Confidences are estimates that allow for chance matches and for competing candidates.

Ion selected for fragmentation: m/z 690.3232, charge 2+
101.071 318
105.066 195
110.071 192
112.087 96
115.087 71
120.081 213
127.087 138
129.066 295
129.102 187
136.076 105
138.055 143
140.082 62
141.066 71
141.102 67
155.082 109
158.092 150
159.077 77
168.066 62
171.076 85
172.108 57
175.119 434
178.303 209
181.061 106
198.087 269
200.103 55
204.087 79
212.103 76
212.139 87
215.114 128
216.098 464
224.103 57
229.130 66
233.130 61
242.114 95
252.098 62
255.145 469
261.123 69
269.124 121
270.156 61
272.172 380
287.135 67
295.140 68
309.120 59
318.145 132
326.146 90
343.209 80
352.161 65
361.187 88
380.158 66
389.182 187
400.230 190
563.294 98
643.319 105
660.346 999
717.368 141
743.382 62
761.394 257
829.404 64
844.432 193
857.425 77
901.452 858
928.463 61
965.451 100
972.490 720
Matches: {"GASQAGM(+15.99)TPYGAPR": "almost certain"}
Calculated mass: 1378.6299 Da
Matched intensity: 70%
Cleavages seen: 10 of 13
From protein: Transgelin (O3P69_001276, A0AAW0USA0)
Location: 351-364
Peak annotations: y6 660.346, y9-CH4SO 901.452, y10-CH4SO 972.490, y2-NH3 255.145, b3 216.098, y1 175.119, y2 272.172, a2 101.071, b2 129.066, b3-H2O 198.087, y7 761.394, y8-CH4SO 844.432, y4 400.230, int(PYGA) 389.182, y1-NH3 158.092, int(PYG) 318.145, int(ASQ-H2O) 269.124, immonium Y 136.076, y6-NH3 643.319, y9 965.451, y5 563.294, immonium R-NH3 112.087, b4-H2O 326.146, y3 343.209, int(AS) 159.077, int(AS-H2O) 141.066, int(PY) 261.123, int(ASQ) 287.135, y7-H2O 743.382, int(PY-CO) 233.130, int(QA-CO) 172.108, int(QA) 200.103

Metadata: The sample is from Scylla paramamosain. Proteolysis was carried out with trypsin. Recorded with HCD fragmentation (instrument: Orbitrap Fusion Lumos).